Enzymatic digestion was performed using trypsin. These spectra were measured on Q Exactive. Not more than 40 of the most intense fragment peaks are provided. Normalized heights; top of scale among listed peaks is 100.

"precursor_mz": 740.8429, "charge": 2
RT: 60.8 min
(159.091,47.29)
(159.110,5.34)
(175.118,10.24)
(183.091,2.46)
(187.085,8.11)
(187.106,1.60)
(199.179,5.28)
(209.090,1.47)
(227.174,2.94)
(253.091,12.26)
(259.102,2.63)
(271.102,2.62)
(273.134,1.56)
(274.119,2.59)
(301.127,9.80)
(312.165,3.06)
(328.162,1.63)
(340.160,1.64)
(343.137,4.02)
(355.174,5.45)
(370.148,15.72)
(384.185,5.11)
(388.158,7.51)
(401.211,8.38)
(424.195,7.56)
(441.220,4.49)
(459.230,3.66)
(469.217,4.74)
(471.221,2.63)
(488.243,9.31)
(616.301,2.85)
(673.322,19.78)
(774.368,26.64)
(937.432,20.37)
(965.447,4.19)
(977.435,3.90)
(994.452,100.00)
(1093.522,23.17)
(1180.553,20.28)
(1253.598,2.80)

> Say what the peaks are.
159.09 immonium W
159.11 int SV-CO
175.12 y1
187.11 int SV
273.13 a3
274.12 int WS
301.13 b3
370.15 b4-H2O
384.19 y3-NH3
388.16 b4
401.21 y3
469.22 y8++
471.22 y4-NH3
488.24 y4
616.30 y5
673.32 y6
774.37 y7
937.43 y8
994.45 y9
1093.52 y10
1180.55 y11

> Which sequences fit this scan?
GGWSVGYTGQSPER (secure)

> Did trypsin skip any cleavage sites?
Missed cleavages: none.

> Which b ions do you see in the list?
b3 and b4.

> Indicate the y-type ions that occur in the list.
y1, y3, y4, y5, y6, y7, y8, y9, y10 and y11.